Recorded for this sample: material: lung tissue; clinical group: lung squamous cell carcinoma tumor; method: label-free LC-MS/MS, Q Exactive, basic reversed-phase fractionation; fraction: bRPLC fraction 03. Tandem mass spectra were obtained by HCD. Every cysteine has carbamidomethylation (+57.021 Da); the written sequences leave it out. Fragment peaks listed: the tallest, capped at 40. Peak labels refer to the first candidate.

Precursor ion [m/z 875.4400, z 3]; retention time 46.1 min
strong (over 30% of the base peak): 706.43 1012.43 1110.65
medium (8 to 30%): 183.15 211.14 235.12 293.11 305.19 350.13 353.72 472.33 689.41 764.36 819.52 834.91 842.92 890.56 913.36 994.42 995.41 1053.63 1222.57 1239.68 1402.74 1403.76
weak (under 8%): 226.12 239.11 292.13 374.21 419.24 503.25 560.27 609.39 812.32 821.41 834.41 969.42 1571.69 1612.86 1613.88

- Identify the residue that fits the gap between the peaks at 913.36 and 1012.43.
  The residue mass of valine (V) is 99.07, which matches the gap of 99.07.

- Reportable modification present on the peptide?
  Yes, specifically carbamylation on the N-terminus.

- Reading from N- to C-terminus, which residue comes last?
  R (arginine).

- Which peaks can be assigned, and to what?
  y4 = 472.33, y5 +H = 609.39, y5(2+) = 305.19, y6 +P = 706.43, y6(2+) = 353.72, y7 +L = 819.52, y8 +A = 890.56, y9 +Y = 1053.63, y10 +G = 1110.65, y11 +E = 1239.68, y12 +Y = 1402.74, b8 = 812.32, b9 +T = 913.36, b10 +V = 1012.43, b12 +PI = 1222.57, b15 +YEG = 1571.69, y6-17 = 689.41, b10-18 = 994.42, internal PI-28 = 183.15, internal PI = 211.14, internal PH = 235.12, internal TH = 239.11, internal GYA = 292.13, internal YE = 293.11, internal YEG = 350.13, internal PIY = 374.21, internal ALPH = 419.24, internal PIYE = 503.25, internal PIYEG = 560.27

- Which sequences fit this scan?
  {"[Carbamyl]-DSGDGVTHTVPIYEGYALPHAILR": "near certain"}

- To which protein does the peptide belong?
  Actin, cytoplasmic 2 (ACTG1, P63261), residues 154 to 177; it is shared, with other genes numbering 1.

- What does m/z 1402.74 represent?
  The signal at m/z 1402.74 is annotated y12: the last 12 residues (YEGYALPHAILR), charge 1+.

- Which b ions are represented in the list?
  b8, b9, b10, b12 and b15.